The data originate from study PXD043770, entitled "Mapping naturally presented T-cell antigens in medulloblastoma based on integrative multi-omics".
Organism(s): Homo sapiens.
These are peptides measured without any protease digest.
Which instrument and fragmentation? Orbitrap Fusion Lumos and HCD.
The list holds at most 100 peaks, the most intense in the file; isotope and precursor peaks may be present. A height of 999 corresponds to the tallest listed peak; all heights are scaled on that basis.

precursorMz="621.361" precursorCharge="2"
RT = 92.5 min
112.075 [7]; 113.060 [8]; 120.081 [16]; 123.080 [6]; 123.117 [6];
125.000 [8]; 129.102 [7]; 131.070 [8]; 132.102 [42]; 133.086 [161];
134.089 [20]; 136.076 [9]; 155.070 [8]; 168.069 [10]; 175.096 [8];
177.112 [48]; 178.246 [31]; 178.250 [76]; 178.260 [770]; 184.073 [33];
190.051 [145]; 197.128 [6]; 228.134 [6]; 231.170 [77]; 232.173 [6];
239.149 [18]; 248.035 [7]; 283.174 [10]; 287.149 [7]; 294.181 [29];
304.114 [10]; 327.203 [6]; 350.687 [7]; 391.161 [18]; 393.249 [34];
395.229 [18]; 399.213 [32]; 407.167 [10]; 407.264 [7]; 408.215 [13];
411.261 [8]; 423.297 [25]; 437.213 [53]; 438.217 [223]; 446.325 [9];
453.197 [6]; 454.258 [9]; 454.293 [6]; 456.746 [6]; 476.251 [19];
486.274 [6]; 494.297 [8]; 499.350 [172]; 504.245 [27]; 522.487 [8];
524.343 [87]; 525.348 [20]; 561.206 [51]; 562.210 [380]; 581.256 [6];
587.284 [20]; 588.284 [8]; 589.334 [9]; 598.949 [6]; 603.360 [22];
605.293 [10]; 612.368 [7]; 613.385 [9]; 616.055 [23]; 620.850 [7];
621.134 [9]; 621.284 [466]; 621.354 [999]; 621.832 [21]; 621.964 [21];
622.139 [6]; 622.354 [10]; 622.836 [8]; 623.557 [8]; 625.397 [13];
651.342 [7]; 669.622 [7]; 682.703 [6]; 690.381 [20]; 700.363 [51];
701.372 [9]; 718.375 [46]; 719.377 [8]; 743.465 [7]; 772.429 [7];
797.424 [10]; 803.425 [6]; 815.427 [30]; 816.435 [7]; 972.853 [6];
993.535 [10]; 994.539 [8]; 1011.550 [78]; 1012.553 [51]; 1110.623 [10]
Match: LGGFEITPPVVL
How sure: 0.99
Modified residues: none
Calculated monoisotopic mass: 1240.7067 Da
Share of listed intensity explained: 13%
Backbone bonds with an ion: 7 of 11
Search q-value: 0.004
Observed mass: 1240.707 Da
Order not shown by the fragments: L1-G3, F4-E5, P9-V10
What each peak is:
  120.081 imm(F)
  132.102 y1
  228.134 b3
  231.170 y2
  232.173 y2+i
  476.251 a5
  504.245 b5
  524.343 y5
  525.348 y5+i
  625.397 y6
  690.381 a7
  700.363 b7-H2O
  701.372 b7-H2O+i
  718.375 b7
  719.377 b7+i
  797.424 b8-H2O
  815.427 b8
  816.435 b8+i
  993.535 b10-H2O
  994.539 b10-H2O+i
  1011.550 b10
  1012.553 b10+i
  1110.623 b11